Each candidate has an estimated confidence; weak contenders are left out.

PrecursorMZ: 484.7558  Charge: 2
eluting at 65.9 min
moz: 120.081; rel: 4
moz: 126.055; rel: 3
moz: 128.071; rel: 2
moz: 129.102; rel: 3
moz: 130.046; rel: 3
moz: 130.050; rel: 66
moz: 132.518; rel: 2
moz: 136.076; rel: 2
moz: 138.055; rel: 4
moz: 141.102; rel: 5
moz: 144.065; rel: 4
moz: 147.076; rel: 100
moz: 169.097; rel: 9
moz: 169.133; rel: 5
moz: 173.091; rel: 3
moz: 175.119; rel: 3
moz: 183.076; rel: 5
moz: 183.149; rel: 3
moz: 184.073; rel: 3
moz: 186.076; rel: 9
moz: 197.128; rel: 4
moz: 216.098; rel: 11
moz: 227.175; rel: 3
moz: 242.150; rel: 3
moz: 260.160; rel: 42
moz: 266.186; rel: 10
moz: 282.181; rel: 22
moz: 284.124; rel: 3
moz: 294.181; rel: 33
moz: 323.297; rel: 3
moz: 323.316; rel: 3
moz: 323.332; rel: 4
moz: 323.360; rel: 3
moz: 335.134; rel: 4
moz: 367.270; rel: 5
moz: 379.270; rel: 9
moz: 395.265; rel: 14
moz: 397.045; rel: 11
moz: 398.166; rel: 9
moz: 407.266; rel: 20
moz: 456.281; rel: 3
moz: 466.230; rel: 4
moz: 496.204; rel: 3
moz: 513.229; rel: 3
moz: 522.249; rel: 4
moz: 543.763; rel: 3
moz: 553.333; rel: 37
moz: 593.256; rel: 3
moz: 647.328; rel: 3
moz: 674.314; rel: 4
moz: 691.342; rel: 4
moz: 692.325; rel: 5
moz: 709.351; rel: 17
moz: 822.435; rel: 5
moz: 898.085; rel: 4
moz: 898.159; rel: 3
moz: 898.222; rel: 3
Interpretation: EATNPPVIQ, confident, 98%
Calculated mass: 967.4975 Da
Matched intensity: 68%
Backbone bonds with an ion: 4 of 8
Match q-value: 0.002
From protein: Protein disulfide-isomerase A3 (PDIA3, P30101)
Measured neutral mass: 967.497 Da
Specificity: one end was not made by the enzyme
Residues whose order the peaks leave open: E1-N4, P6-V7
Annotated peaks:
  147.076 y1+
  130.050 y1-NH3+
  260.160 y2+
  553.333 y5+
  294.181 internal-PPV
  407.266 internal-PPVI
  709.351 b7+
  216.098 internal-TN
  398.166 b4-H2O+
  169.133 internal-PV-CO
  692.325 b7-NH3+
  183.076 b2-H2O+
  822.435 b8+
  691.342 b7-H2O+
  197.128 internal-PV
  284.124 b3-H2O+
  513.229 b5+
  173.091 a2+
  496.204 b5-NH3+
  593.256 b6-NH3+
  456.281 y4+
  242.150 y2-H2O+

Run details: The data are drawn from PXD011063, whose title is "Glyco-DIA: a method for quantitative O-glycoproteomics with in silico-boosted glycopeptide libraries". Species: Homo sapiens. Recorded for this sample: material: serum; depletion: top 12 abundant proteins depleted; extract: Jacalin lectin enrichment (T/Tn glycopeptides), high-pH fractionated. Protease: trypsin. The mass spectrometer used was Orbitrap Fusion, with HCD as the fragmentation method.